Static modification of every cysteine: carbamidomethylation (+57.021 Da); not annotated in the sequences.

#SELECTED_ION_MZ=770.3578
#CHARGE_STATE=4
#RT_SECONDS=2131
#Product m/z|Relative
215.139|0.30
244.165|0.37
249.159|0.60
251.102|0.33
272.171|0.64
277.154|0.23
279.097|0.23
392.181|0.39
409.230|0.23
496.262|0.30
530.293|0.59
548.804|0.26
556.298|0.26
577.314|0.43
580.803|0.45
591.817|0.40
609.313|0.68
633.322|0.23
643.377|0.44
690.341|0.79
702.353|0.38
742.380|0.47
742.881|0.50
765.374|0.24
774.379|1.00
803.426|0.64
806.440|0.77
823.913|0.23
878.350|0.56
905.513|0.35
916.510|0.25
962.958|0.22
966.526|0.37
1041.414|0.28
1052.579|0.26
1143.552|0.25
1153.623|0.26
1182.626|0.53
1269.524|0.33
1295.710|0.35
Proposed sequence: IYDADGNEYIDYVGSWGPM(ox)ILGHSHPR, 99%
Modified residues: oxidation on M19; Intensity explained: 68%; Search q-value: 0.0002; Species: Acetivibrio thermocellus; Neutral mass: 3077.402 Da; Order not fixed by the main ion series: I1-Y2, A4-E8, G14-S15, P18-M19, P26-R27
Explained peaks: 249.16 -> a2+; 251.10 -> int. YD-CO; 272.17 -> y2+; 277.15 -> b2+; 279.10 -> int. YD; 392.18 -> b3+; 409.23 -> y3+; 496.26 -> y4+; 548.80 -> y10-CH4SO++; 577.31 -> y11-CH4SO++; 580.80 -> y10++; 609.31 -> y11++; 633.32 -> y5+; 690.34 -> y6+; 702.35 -> y12++; 742.38 -> y14-CH4SO++; 742.88 -> y14-CH4SO++ 13C; 765.37 -> y14-H2O++; 774.38 -> y14++; 803.43 -> y7+; 823.91 -> y15++; 878.35 -> b8+; 916.51 -> y8+; 962.96 -> y17++; 1041.41 -> b9+; 1153.62 -> y11-CH4SO+; 1269.52 -> b11+

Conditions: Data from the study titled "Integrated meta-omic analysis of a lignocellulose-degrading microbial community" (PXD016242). The enzyme used for digestion was trypsin. Fragmentation: HCD; instrument: Q Exactive.